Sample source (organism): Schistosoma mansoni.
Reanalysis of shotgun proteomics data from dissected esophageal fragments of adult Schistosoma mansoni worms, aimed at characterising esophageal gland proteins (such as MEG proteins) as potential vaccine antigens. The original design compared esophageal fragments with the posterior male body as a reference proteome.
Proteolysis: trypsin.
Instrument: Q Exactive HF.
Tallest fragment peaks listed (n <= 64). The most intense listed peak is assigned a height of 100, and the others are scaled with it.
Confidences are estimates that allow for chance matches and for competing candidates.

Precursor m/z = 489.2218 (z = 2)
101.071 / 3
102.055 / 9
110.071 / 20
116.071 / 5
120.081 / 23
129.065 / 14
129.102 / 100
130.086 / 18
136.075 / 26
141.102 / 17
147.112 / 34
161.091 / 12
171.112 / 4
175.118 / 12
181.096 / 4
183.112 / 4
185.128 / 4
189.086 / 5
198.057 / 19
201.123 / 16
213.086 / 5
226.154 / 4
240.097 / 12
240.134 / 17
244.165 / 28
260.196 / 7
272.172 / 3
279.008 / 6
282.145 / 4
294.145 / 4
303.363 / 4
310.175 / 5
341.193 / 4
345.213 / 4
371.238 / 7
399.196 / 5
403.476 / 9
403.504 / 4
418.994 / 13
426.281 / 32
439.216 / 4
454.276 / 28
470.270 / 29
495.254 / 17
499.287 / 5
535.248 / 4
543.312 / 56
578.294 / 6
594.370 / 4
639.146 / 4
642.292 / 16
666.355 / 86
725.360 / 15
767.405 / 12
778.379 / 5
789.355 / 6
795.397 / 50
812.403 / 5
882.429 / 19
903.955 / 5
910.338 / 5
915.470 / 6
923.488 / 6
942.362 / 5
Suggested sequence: TSFM(ox)GQYK (prob. 99%)
Modifications: oxidation on M4; Calculated mass: 976.4324 Da; Error: -3.4 ppm; Explained intensity: 31%; Backbone bonds with an ion: 5 of 7; Order taken from the database: T1-S2, G5-Q6
Assignments: y(1)-18 129.102; y(1) 147.112; imm Y 136.075; imm F 120.081; y(1)-17 130.086; y(4) 495.254; y(5) 642.292; y(6)-64 725.360; a(2) 161.091; y(6) 789.355; y(5)-64 578.294; b(2) 189.086; y(2) 310.175; imm Q 101.071
Probable second peptide in the scan: RPSIPDEKPTTPK (3+), giving y(2) 244.165; b(3) 341.193; y(3) 345.213; b(4) 454.276; y(5) 543.312; b(6) 666.355; b(7) 795.397; y(8) 915.470; b(8) 923.488